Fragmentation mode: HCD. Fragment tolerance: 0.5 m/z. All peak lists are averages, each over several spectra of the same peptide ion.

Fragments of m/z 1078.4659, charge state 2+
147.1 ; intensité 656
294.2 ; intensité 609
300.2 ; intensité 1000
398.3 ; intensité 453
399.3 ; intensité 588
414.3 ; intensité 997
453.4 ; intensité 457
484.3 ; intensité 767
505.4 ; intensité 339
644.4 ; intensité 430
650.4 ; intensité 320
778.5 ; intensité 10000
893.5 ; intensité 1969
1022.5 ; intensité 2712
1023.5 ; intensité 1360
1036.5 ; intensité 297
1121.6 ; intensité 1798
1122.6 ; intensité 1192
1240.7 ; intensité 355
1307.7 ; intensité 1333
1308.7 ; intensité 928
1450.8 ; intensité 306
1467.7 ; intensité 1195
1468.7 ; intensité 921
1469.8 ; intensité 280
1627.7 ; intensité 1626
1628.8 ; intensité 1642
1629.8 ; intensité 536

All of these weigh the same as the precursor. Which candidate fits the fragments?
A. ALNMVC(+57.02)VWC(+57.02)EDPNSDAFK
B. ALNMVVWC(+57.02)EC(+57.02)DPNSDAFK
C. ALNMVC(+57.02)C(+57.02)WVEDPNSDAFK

Option C.

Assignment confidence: 99%
Peaks accounted for:
778.5	y7
1022.5	y9
893.5	y8
1121.6	y10
1628.8	y13 13C
1627.7	y13
1023.5	y9 13C
1307.7	y11
1467.7	y12
1122.6	y10 13C
1308.7	y11 13C
1468.7	y12 13C
147.1	y1
294.2	y2
1450.8	y12-NH3